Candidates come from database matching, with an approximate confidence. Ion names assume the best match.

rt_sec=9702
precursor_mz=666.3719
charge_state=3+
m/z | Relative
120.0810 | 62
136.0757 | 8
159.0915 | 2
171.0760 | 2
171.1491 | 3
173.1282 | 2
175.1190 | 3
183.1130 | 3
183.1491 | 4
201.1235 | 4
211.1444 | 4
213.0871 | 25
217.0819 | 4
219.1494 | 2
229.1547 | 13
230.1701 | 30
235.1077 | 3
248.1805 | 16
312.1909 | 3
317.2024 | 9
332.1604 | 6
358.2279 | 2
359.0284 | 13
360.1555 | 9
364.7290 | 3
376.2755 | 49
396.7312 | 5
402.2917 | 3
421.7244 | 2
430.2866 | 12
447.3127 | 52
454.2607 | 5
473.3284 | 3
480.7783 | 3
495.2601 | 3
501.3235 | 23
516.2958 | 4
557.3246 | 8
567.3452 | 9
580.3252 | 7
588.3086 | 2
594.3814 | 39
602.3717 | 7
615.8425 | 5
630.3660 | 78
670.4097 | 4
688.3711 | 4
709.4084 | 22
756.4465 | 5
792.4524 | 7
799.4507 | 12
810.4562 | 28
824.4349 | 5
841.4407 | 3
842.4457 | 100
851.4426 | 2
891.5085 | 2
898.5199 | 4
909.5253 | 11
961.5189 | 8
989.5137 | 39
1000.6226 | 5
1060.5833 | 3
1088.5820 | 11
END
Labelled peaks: y1 at 376.2755; y2 at 447.3127; y3 at 594.3814; y4 at 709.4084; y5 at 810.4562; y6 at 909.5253; b1 at 317.2024; b2 at 430.2866; b3 at 501.3235; b4 at 630.3660; b6 at 842.4457; b7 at 989.5137; b8 at 1088.5820; y5-H2O at 792.4524; y6-H2O at 891.5085; b6-H2O at 824.4349; a2 at 402.2917; a3 at 473.3284; a4 at 602.3717; a7 at 961.5189; a8 at 1060.5833; VT-CO internal at 173.1282; VT-H2O internal at 183.1130; VT internal at 201.1235; PD internal at 213.0871; TD internal at 217.0819; PDF internal at 360.1555; imm(F) at 120.0810; cleaved tag at 230.1701
Best hit: (tmt)-SLAEPDFVVTDFAK(tmt)
Confidence: 99%
Competing matches: none found
Molecular formula: C87[13C]8H147N17[15N]2O27
Error: +0.8 ppm
Bond coverage: 12 of 13
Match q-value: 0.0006
Protein's organism: Homo sapiens
Peptide ends: one end was not made by the enzyme

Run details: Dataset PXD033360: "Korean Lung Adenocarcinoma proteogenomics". The material is from Homo sapiens. Conditions of this sample: material: lung tissue; clinical group: never-smoker lung adenocarcinoma without EGFR or ALK alteration; extract: tryptic peptides, high-pH reversed-phase fraction, global proteome; fraction: 10. Cleavage enzyme: trypsin. Spectra were recorded on Q Exactive using HCD fragmentation.